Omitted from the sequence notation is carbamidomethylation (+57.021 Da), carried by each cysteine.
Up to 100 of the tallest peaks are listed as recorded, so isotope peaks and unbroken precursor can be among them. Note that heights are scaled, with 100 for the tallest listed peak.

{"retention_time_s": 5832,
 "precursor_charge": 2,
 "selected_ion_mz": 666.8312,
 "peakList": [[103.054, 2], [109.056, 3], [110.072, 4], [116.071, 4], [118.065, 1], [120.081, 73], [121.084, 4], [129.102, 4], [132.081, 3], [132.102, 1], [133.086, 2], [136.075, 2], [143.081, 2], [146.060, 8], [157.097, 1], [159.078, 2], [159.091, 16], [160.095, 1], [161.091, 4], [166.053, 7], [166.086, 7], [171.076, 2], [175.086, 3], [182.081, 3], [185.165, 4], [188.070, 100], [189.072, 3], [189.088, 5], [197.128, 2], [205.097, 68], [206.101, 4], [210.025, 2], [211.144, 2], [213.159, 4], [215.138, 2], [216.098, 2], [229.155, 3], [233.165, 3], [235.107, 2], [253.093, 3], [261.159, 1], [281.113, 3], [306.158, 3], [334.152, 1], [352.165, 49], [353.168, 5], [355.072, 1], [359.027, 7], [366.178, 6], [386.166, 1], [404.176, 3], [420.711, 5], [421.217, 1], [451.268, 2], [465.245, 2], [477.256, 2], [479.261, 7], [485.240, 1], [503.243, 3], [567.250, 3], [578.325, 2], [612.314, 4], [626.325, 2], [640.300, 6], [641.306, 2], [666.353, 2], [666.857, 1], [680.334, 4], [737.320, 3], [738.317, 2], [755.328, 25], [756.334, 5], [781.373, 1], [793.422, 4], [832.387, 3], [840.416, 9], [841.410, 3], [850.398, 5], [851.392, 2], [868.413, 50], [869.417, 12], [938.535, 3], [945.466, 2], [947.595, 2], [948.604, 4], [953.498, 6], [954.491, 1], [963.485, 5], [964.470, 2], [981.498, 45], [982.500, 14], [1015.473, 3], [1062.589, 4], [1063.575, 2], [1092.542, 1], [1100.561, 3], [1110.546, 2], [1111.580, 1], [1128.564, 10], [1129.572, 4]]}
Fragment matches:
120.081  F immonium
205.097  y1+
868.413  b8+
352.165  y2+
981.498  b9+
755.328  b7+
159.091  W immonium
982.500  b9+ isotope
869.417  b8+ isotope
1128.564  b10+
840.416  a8+
479.261  internal-HDLI
640.300  b6+
366.178  internal-HDL
953.498  a9+
189.088  b2+
963.485  b9-H2O+
756.334  b7+ isotope
850.398  b8-H2O+
353.168  y2+ isotope
1129.572  b10+ isotope
206.101  y1+ isotope
161.091  a2+
121.084  F immonium isotope
110.072  H immonium
233.165  internal-IF-CO
253.093  internal-HD
503.243  b5+
737.320  b7-H2O+
404.176  b4+
964.470  b9-NH3+
465.245  y3+
171.076  b2-H2O+
641.306  b6+ isotope
1110.546  b10-H2O+
216.098  internal-SQ
386.166  b4-H2O+
160.095  W immonium isotope
261.159  internal-IF
334.152  y2-H2O+
Peptide: STSQVHDLIFW, firm, 99%
PTMs: none; Elemental formula: C62H89N15O18; Calculated monoisotopic mass: 1331.6510 Da; Mass error: -2.4 ppm; Share of listed intensity explained: 64%; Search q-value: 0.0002; Source protein: Isoform 4 of Reticulon-3 (RTN3, O95197-4); Position in protein: 63-73; Protein's organism: Homo sapiens; Observed mass: 1331.648 Da; Order not shown by the fragments: S1-T2, S3-Q4

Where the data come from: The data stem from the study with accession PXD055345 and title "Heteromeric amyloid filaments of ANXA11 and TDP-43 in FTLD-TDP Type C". Taxon: Homo sapiens. Sample conditions: material: prefrontal cortex, sarkosyl-insoluble filament extract; clinical group: FTLD-TDP type C; extract: sarkosyl-insoluble, chymotrypsin digest; fraction: 2. Digestion was done with chymotrypsin. Peptides were fragmented with HCD and the spectra were recorded on Q Exactive Plus.